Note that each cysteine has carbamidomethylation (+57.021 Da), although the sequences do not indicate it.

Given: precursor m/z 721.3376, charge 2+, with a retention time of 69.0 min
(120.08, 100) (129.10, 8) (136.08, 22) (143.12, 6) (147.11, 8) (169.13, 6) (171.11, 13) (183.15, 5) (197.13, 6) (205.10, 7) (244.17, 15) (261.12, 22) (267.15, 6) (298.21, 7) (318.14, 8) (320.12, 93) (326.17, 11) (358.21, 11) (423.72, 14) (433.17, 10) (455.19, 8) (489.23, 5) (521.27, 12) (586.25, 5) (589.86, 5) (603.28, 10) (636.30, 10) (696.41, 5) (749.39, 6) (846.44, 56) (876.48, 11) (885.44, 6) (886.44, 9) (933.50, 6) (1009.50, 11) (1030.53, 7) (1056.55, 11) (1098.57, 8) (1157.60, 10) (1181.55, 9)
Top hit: (ac)-AFGDYPIDYNPK - firm, 99%
Modifications: acetylation on the N-terminus | Chemical formula: C68H92N14O21 | Monoisotopic mass: 1440.6561 Da | Precursor error: +3.1 ppm | Share of listed intensity explained: 76% | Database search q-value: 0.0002 | Protein: ATP synthase subunit f, mitochondrial (PSYICH_LOCUS3112, A0A9P0CMG5) | Location: 2-13 | Protein's organism: Psylliodes chrysocephalus | Observed mass: 1440.661 Da | Order not shown by the fragments: A1-F2
Explained peaks: immonium F at 120.08; FGD internal at 320.12; y7 at 846.44; b2 at 261.12; immonium Y at 136.08; y2 at 244.17; y7++ at 423.72; y4 at 521.27; y3 at 358.21; y8 at 1009.50; PID internal at 326.17; PIDYN internal at 603.28; b4 at 433.17; y5 at 636.30; y10 at 1181.55; y1-H2O at 129.10; y1 at 147.11; b3 at 318.14; FG internal at 205.10; y6 at 749.39; DYPI internal at 489.23

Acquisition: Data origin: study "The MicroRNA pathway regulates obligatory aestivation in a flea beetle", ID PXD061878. This one is from Psylliodes chrysocephalus. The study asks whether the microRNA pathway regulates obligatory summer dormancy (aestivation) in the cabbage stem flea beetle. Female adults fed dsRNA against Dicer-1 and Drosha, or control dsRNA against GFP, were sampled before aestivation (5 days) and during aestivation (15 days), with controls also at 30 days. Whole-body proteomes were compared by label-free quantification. The sample: material: whole body, adult females (pool of 4). Digestion was done with trypsin. Tandem mass spectra were obtained on Q Exactive by means of HCD fragmentation.